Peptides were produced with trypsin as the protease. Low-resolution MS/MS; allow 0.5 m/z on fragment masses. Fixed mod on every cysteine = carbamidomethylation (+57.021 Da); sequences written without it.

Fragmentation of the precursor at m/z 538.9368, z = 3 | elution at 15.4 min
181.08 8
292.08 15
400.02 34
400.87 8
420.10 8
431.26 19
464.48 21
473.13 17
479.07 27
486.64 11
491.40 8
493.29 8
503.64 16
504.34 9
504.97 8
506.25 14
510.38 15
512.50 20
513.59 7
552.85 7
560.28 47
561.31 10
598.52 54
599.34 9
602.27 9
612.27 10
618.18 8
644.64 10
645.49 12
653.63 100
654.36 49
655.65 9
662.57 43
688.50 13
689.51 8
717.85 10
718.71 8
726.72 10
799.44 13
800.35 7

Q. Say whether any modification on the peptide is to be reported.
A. No, nothing to report.

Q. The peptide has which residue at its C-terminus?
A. Arginine [R].

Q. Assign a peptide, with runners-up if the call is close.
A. YQQHLEQKEQQR, probability 99%

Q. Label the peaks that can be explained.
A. {"292.08": "b2", "400.02": "b6^2+ or y6-H2O^2+", "420.10": "b3", "431.26": "y3", "464.48": "b7^2+ or y7-H2O^2+", "473.13": "y7^2+", "560.28": "y4", "561.31": "y4 13C", "598.52": "y9^2+", "662.57": "y10^2+", "688.50": "y5", "689.51": "y5 13C", "726.72": "y11^2+", "799.44": "b6", "800.35": "b6 13C"}

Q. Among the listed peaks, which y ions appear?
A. y3, y4, y5, y7, y9, y10 and y11.

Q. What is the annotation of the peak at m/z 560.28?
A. The identity of the m/z 560.28 peak is y4: the last 4 residues (EQQR), charge 1+.